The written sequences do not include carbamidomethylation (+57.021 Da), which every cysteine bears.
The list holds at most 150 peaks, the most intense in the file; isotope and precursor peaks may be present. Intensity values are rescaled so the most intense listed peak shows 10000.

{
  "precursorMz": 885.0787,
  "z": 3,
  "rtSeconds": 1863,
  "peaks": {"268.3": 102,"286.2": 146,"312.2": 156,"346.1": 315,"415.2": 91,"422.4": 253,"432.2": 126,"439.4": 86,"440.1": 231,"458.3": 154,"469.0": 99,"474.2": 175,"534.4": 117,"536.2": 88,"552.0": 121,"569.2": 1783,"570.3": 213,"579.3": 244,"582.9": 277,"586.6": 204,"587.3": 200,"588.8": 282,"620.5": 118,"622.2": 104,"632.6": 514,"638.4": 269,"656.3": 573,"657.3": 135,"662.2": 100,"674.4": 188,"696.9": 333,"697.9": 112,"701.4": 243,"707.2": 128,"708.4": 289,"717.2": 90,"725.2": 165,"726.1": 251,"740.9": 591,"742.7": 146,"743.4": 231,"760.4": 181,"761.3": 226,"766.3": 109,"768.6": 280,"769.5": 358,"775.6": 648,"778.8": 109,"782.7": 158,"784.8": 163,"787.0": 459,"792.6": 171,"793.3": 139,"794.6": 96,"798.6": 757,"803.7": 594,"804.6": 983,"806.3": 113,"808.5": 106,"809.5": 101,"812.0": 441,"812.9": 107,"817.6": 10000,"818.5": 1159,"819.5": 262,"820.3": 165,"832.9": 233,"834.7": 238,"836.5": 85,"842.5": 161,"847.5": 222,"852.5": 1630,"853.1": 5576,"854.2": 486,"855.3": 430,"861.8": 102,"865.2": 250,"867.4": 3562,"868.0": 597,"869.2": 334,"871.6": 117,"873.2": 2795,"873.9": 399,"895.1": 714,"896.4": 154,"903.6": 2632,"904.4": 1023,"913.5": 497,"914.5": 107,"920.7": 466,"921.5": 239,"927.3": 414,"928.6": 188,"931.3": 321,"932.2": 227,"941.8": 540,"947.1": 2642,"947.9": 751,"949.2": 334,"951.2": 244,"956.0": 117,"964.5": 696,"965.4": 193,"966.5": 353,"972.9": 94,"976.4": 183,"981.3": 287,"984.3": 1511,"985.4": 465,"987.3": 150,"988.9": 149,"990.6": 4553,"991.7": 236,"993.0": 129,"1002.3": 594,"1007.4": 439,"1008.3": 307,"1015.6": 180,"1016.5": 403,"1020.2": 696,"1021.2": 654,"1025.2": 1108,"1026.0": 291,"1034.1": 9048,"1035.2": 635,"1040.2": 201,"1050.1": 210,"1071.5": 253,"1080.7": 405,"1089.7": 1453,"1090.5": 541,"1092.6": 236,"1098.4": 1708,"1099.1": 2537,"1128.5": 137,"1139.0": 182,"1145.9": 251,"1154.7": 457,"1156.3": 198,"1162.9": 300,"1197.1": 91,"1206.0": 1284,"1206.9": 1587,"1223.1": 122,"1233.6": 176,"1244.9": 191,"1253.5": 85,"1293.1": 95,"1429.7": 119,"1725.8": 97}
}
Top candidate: ELSQESSSTAPGSEVTVKQEPAS[+79.9663]PK (98%)
Formula: C107H178N29O47P
Error: -0.9 ppm
Bonds covered: 9 of 24
From protein: Nuclear receptor coactivator 2 (Ncoa2, Q61026)
Measured neutral mass: 2652.214 Da
Residues whose order the peaks leave open: E1-Q4, T9-A10, P11-S13, E14-Q19, P21-K25
Annotated peaks: b4-H2O at 440.1 | b5-H2O or y16^3 at 569.2 | y5 at 579.3 | b6-H2O at 656.3 | b6-H2O iso1 at 657.3 | y12^2 at 696.9 | y6 at 708.4 | b7-H2O at 743.4 | b7 at 761.3 | y15^2 at 817.6 | precursor-H3PO4^3 at 852.5 | y17^2 at 903.6 | y18^2 at 947.1 | y19^2 at 990.6 | b10-H2O at 1002.3 | y20-H2O^2 at 1025.2 | y20^2 at 1034.1 | y21-H2O^2 at 1089.7 | y21^2 at 1098.4 | y23^2 or b23^2 at 1206.0

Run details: In terms of species, the sample is from Mus musculus. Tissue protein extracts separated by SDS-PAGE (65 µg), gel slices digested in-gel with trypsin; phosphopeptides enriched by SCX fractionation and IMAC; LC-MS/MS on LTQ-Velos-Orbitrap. Experimental condition: run type: fraction series; material: testis; extract: phosphopeptides, SCX-IMAC enrichment; fraction: 7. Digestion was done with trypsin. Fragmentation: CID. The fragment scans are low resolution (about ±0.5 m/z).